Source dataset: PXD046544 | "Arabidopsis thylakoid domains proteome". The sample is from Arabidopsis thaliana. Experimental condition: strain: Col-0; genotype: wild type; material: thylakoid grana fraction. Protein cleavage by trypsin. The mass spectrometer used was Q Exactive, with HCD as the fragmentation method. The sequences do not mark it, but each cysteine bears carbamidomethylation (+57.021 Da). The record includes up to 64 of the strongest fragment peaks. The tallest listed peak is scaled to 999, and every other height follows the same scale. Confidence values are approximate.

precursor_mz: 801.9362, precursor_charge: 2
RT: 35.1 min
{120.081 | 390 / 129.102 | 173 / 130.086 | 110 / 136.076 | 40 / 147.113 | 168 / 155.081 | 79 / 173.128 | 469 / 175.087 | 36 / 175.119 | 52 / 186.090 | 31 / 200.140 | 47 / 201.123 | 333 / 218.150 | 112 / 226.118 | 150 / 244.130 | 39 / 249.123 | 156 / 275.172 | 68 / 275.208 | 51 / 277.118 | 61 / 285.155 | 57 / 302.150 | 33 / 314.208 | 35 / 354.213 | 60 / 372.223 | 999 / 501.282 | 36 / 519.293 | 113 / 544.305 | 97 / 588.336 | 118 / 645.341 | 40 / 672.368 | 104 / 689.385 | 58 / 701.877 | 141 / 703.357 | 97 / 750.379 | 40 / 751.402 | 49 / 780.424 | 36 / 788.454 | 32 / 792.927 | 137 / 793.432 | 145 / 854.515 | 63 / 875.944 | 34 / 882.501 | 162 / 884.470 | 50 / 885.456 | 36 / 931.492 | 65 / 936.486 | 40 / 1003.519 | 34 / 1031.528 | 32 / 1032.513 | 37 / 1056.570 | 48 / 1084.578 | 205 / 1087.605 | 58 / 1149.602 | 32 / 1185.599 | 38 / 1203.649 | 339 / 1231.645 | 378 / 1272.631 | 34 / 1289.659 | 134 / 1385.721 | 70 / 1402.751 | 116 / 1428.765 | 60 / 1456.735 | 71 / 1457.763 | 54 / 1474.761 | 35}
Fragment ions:
147.113: y1 +K
218.150: y2 +A
275.172: y3 +G
372.223: y4 +P
519.293: y5 +F
931.492: y8 +PLW(+15.99)
1087.605: y9 +R
544.305: y9^2
1289.659: y11 +SD
645.341: y11^2
1402.751: y12 +I
701.877: y12^2
751.402: y13^2 +V
201.123: b2 +TV
314.208: b3 +I
672.368: b6 +SDR
882.501: b8 +PL
1084.578: b9 +W(+15.99)
1231.645: b10 +F
1385.721: b12 +PG
1456.735: b13 +A
129.102: y1-H2O
130.086: y1-NH3
200.140: y2-H2O
354.213: y4-H2O
1185.599: y10-NH3
1272.631: y11-NH3
173.128: a2
1203.649: a10
1428.765: a13
792.927: p-H2O^2
793.432: p-NH3^2
155.081: internal-PG
226.118: internal-PGA
302.150: internal-FPG
120.081: F immonium
ID: TVISDRPLW(+15.99)FPGAK
Chance of being right: 90%
Could also be: none found
Mods: oxidation on W9
Elemental formula: C75H115N19O20
Monoisotopic mass: 1601.8566 Da
Mass error: +0.8 ppm
Explained intensity: 80%
Cleavages seen: 11 of 13
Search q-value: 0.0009